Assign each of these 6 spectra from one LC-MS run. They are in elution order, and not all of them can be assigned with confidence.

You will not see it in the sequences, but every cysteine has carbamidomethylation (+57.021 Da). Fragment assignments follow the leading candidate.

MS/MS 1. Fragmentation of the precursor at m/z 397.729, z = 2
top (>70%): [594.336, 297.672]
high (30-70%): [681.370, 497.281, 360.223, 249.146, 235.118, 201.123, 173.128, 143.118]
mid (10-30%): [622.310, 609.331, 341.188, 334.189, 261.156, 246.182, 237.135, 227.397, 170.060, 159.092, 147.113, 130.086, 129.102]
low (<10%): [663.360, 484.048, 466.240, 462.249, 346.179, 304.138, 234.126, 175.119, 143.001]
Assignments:
147.113,y1 +K
261.156,y2 +N
360.223,y3 +V
497.281,y4 +H
249.146,y4++
594.336,y5 +P
297.672,y5++
681.370,y6 +S
341.188,y6++
201.123,b2 +IS
129.102,y1-H2O
130.086,y1-NH3
663.360,y6-H2O
173.128,a2
235.118,PH internal
237.135,HV internal
334.189,PHV internal
Top hit: ISPHVNK
Probability correct: 99%
Neutral mass: 793.443 Da

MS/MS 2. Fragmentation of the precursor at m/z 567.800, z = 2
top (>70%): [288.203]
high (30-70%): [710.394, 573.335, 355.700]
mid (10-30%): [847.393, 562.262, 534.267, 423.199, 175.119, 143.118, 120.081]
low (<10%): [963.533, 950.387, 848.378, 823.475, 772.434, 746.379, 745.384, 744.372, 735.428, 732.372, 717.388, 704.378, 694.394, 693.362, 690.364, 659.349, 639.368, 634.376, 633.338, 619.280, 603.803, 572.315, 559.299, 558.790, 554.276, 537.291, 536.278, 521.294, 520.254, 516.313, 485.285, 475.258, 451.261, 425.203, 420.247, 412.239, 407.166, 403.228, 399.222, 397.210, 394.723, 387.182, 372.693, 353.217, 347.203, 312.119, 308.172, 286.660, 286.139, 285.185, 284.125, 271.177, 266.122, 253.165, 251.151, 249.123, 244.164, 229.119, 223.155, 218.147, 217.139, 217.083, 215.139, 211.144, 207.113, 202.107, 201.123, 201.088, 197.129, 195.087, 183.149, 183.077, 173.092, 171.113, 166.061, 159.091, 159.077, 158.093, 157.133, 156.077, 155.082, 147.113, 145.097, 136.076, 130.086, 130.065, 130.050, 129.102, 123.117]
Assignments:
175.119,y1 +R
288.203,y2 +L
403.228,y3 +D
516.313,y4 +I
573.335,y5 +G
710.394,y6 +H
355.700,y6++
823.475,y7 +I
412.239,y7++
201.088,b2 +EA
312.119,b3 +E[-18.0106]
425.203,b4 +I
562.262,b5 +H
619.280,b6 +G
732.372,b7 +I
847.393,b8 +D
158.093,y1-NH3
271.177,y2-NH3
693.362,y6-NH3
183.077,b2-H2O
173.092,a2
284.125,a3
397.210,a4
534.267,a5
558.790,precursor-H2O++
143.118,GI-CO internal
171.113,GI internal
195.087,HG internal
201.123,ID-CO internal
223.155,IH-CO internal
229.119,ID internal
251.151,IH internal
286.139,GID internal
308.172,IHG internal
399.222,GIDL internal
423.199,HGID internal
Top hit: EAE[-18.0106]IHGIDLR
Probability correct: 85%
Lower-ranked matches: E[-18.0106]AEIHGIDLR, probability 5%
Neutral mass: 1133.585 Da

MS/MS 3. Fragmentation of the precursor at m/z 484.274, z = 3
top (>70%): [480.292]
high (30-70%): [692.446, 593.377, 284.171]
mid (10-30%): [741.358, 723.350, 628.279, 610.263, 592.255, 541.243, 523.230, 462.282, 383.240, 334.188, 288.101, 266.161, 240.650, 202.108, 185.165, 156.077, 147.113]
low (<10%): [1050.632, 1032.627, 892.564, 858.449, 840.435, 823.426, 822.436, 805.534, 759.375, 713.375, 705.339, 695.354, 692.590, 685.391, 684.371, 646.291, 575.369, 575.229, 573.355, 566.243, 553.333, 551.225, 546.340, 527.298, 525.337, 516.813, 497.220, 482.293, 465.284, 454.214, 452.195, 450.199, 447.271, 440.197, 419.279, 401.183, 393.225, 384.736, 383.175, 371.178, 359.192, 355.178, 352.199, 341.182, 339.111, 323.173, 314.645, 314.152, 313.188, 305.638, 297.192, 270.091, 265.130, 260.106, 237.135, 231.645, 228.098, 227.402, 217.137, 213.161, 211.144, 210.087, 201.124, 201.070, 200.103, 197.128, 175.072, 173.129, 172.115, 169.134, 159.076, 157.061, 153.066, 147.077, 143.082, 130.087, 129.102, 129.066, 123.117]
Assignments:
147.113,y1 +K
284.171,y2 +H
383.240,y3 +V
480.292,y4 +P
240.650,y4++
593.377,y5 +L
297.192,y5++
692.446,y6 +V
805.534,y7 +L
892.564,y8 +S
1032.627,y10 +GT[-18.0106]
516.813,y10++
573.355,y11++ +L
175.072,b2 +SS
646.291,b7
759.375,b8 +L
858.449,b9 +V
129.102,y1-H2O
130.087,y1-NH3
266.161,y2-H2O
462.282,y4-H2O
157.061,b2-H2O
288.101,b3-H2O
401.183,b4-H2O
541.243,b6-H2O
628.279,b7-H2O
741.358,b8-H2O
840.435,b9-H2O
147.077,a2
169.134,PV-CO internal
173.129,SL-CO internal
185.165,LV-CO internal
197.128,PV internal
201.124,SL internal
210.087,GT[-18.0106]S-H2O internal
211.144,LP internal
213.161,LV internal
228.098,GT[-18.0106]S internal
237.135,VH internal
334.188,PVH internal
341.182,LGT[-18.0106]S internal
447.271,LPVH internal
Top hit: SSMLGT[-18.0106]SLVLPVHK
Probability correct: 35%
Lower-ranked matches: S[-18.0106]SMLGTSLVLPVHK, probability 25%; SS[-18.0106]MLGTSLVLPVHK, probability 25%; other, probability 15%
Neutral mass: 1449.800 Da

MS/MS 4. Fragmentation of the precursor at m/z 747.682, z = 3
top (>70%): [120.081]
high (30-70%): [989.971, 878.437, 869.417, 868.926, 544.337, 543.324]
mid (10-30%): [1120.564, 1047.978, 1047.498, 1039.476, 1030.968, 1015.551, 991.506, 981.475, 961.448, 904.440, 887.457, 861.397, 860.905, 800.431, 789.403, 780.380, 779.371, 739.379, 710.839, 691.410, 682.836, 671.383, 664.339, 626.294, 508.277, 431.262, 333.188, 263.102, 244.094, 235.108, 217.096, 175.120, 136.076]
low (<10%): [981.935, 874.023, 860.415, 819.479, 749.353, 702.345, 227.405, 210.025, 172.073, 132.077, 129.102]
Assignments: no ion series assigned
Top hit: no reliable match
Neutral mass: 2240.024 Da

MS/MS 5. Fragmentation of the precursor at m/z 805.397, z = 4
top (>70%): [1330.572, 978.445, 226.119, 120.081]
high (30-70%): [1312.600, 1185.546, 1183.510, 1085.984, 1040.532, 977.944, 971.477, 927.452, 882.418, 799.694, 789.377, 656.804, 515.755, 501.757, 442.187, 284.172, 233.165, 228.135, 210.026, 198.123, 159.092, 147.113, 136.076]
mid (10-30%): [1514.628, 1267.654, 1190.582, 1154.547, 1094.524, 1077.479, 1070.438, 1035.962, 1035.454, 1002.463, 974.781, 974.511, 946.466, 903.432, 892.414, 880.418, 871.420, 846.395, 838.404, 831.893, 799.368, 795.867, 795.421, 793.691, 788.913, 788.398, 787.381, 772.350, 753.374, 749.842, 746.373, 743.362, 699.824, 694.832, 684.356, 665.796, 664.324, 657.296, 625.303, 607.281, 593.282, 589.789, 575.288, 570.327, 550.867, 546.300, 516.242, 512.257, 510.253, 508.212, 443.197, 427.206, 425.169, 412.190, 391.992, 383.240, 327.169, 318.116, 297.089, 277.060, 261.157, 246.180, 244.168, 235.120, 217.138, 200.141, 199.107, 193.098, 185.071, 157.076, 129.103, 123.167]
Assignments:
147.113,y1 +K
246.180,y2 +V
383.240,y3 +H
546.300,y4 +Y
974.511,y7 +WIE
1190.582,y9 +SE
664.324,y10++ +H
971.477,y16++
1094.524,y18++ +FV
261.157,b2 +FL
512.257,b4 +NH
746.373,b6 +PH
515.755,b8++ +FH
789.377,b13++
593.282,b15+++ +IS
129.103,y1-H2O
1154.547,y19-NH3++
694.832,b11-NH3++
880.418,b15-H2O++
233.165,a2
516.242,SEWI internal
120.081,Imm-F
136.076,Imm-Y
159.092,Imm-W
Top hit: FLNHPHFHFVEGDISIHSEWIEYHVK isolated at M+1
Probability correct: 99%
Neutral mass: 3217.559 Da (M+1 peak)

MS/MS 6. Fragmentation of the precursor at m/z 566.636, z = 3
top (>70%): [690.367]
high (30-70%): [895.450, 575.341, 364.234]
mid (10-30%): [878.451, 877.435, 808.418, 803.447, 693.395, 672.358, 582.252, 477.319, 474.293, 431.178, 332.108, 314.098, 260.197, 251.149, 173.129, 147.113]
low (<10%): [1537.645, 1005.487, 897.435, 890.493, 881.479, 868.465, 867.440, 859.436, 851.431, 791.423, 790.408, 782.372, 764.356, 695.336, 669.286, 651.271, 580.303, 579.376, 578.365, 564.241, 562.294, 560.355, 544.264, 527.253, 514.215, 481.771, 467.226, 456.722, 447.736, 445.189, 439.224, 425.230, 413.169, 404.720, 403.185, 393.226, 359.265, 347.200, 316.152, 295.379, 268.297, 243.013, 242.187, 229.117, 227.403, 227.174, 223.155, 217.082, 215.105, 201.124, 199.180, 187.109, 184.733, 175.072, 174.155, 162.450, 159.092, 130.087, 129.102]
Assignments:
147.113,y1 +K
260.197,y2 +L
359.265,y3 +V
474.293,y4 +D
575.341,y5 +T
690.367,y6 +D
803.447,y7 +L
890.493,y8 +S
227.174,b2 +II
364.234,b3 +H
477.319,b4 +L
578.365,b5 +T
693.395,b6 +D
347.200,b6++
808.418,b7 +D
404.720,b7++
895.450,b8 +S
129.102,y1-H2O
130.087,y1-NH3
242.187,y2-H2O
672.358,y6-H2O
393.226,y7-H2O++
560.355,b5-H2O
790.408,b7-H2O
877.435,b8-H2O
439.224,b8-H2O++
199.180,a2
173.129,SL-CO internal
201.124,SL internal
217.082,TD internal
223.155,IH-CO internal
229.117,LD internal
251.149,IH internal
314.098,TDD-H2O internal
316.152,DSL internal
332.108,TDD internal
431.178,DDSL internal
467.226,HLTD internal
Top hit: IIHLTDDSLDTDVLK
Probability correct: 75%
Lower-ranked matches: other, probability 25%
Neutral mass: 1696.886 Da

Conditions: The study covers Escherichia coli and Saccharomyces cerevisiae. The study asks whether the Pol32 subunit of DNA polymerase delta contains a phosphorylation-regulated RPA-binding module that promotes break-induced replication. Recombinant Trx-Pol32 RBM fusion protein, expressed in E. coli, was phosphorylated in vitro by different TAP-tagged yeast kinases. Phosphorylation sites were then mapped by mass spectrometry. Trx-Pol32 RBM kinase reactions were reduced with TCEP, alkylated with iodoacetamide, desalted, digested with trypsin, cleaned up on C18, with optional TiO2 phosphopeptide enrichment. nanoLC on PepMap Neo C18, Orbitrap Exploris 480 with FAIMS, DDA HCD. Sample conditions: material: recombinant Trx-Pol32 RBM (aa 248-264) fusion protein expressed in E. coli; treatment: in vitro kinase reaction with TAP-tagged Cdc7. Digestion of the proteins employed trypsin. The peptide ions were fragmented by HCD; the mass spectrometer was Orbitrap Exploris 480.